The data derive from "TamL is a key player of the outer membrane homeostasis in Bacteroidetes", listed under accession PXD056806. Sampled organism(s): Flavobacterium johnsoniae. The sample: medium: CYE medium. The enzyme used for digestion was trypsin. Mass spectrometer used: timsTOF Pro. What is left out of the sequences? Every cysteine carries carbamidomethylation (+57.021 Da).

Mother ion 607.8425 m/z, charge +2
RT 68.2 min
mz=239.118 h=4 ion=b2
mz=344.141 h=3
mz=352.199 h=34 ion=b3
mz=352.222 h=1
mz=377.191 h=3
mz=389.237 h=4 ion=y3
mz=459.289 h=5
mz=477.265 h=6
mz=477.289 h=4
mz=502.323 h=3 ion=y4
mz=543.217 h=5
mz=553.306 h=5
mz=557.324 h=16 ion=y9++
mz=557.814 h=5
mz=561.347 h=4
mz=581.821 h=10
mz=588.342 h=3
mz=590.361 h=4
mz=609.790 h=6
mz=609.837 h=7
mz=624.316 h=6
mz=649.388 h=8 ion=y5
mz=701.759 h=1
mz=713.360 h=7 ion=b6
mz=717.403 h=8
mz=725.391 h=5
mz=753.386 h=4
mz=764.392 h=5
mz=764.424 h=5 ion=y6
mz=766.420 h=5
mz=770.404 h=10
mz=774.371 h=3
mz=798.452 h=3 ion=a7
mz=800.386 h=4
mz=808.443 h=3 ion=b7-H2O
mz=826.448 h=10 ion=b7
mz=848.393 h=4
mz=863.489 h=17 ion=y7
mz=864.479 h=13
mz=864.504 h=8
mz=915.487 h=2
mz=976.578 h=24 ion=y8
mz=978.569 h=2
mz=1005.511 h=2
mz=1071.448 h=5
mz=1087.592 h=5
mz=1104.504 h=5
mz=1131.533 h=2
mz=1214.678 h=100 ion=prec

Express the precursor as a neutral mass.
(m/z − 1.00728) × 2 = 1213.670 Da.

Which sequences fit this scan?
1) THLVDFLLEK, probability 99%

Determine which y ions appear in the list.
y3, y4, y5, y6, y7, y8 and y9.

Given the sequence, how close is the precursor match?
The m/z calculates to 607.8426, so the error is -0.2 ppm.

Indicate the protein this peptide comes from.
Uncharacterized conserved protein YbbC, DUF1343 family (SAMN05444388_102378, A0A1M5J472), residues 74 to 83.